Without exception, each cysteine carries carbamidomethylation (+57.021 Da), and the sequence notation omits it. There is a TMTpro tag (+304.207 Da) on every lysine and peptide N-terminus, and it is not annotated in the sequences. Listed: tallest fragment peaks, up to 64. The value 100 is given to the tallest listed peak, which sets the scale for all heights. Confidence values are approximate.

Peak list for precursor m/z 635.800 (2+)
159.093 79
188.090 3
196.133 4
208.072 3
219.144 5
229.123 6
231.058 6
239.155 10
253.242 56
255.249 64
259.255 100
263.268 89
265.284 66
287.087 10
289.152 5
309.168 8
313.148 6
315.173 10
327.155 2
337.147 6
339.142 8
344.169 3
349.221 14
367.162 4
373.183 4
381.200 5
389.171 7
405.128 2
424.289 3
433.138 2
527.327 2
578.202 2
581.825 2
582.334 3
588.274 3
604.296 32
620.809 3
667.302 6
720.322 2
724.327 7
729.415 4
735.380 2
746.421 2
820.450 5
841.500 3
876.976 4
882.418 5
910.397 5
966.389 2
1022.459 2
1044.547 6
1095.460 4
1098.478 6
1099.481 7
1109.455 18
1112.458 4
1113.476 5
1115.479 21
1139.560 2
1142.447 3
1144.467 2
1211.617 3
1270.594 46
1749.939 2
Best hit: CSDGWWR, 0.90
Modified residues: only the fixed ones
Monoisotopic mass: 1269.5885 Da
Intensity explained: 22%
Bonds covered: 3 of 6
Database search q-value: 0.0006
Neutral mass: 1269.585 Da
Matched peaks: y4 = 604.30, b3 +CSD = 667.30, b4 +G = 724.33, b5 +W = 910.40, y2-NH3 = 344.17, precursor = 1270.59, immonium W = 159.09

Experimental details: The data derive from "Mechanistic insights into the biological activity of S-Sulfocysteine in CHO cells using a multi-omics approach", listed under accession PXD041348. Sample species: Cricetulus griseus. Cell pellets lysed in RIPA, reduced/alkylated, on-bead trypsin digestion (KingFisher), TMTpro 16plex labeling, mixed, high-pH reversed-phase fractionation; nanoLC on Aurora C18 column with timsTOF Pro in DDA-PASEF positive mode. Sample conditions: run type: fraction series; strain: CHO-K1 GS; material: cells; extract: tryptic peptides, high pH reversed-phase fraction; fraction: fraction 3. The protein sample was treated with trypsin for digestion. Tandem mass spectra were obtained on timsTOF Pro.